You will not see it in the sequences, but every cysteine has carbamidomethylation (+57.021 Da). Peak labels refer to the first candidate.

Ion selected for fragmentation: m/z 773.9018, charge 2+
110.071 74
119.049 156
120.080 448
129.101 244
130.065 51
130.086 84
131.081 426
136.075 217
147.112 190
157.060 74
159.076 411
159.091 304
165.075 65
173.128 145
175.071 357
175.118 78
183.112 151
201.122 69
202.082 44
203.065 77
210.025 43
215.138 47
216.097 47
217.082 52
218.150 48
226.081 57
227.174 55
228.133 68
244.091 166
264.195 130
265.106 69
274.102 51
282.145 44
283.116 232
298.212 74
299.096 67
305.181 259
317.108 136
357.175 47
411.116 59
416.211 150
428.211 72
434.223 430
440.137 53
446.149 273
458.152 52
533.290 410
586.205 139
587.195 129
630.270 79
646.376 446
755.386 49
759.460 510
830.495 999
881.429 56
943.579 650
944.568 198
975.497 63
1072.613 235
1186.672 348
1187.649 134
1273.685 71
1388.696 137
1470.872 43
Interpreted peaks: 147.112: y1 +K; 218.150: y2 +A; 305.181: y3 +S; 434.223: y4 +E; 533.290: y5 +V; 646.376: y6 +L; 759.460: y7 +L; 830.495: y8 +A; 943.579: y9 +L; 1072.613: y10 +E; 1186.672: y11 +N; 1273.685: y12 +S; 159.076: b2 +SA; 274.102: b3 +D; 129.101: y1-18; 130.086: y1-17; 201.122: y2-17; 416.211: y4-18; 458.152: b5-17; 586.205: b6-18; 587.195: b6-17; 131.081: a2; 175.071: internal-DS-28; 202.082: internal-SN; 203.065: internal-DS; 216.097: internal-NE-28; 217.082: internal-ES; 226.081: internal-NE-18; 227.174: internal-LL; 244.091: internal-NE; 298.212: internal-LAL; 299.096: internal-DSN-18; 317.108: internal-DSN; 357.175: internal-NEL; 428.211: internal-NELA; 446.149: internal-DSNE
First choice: SADSNELALLVESAK, probability 99%
Mods: none; Elemental formula: C65H111N17O26; Theoretical neutral mass: 1545.7886 Da; Mass error: +0.3 ppm; Bond coverage: 13 of 14; Organism: Dictyostelium discoideum; Termini: one end was not made by the enzyme

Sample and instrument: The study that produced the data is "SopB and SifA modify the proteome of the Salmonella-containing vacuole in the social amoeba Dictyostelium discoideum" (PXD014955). Species listed for the study: Dictyostelium discoideum and Salmonella enterica subsp. enterica serovar Typhimurium str. 14028S. The study asks how the Salmonella Typhimurium effectors SopB and SifA remodel the Salmonella-containing vacuole in the amoeba Dictyostelium discoideum. Fractions enriched in the vacuoles were isolated from amoebae infected with wild-type, sopB or sifA bacteria and analysed by gel-fractionated shotgun proteomics. Sample details: fraction: gel slice 7. Proteolytic enzyme: trypsin. Data were collected with HCD fragmentation on Q Exactive.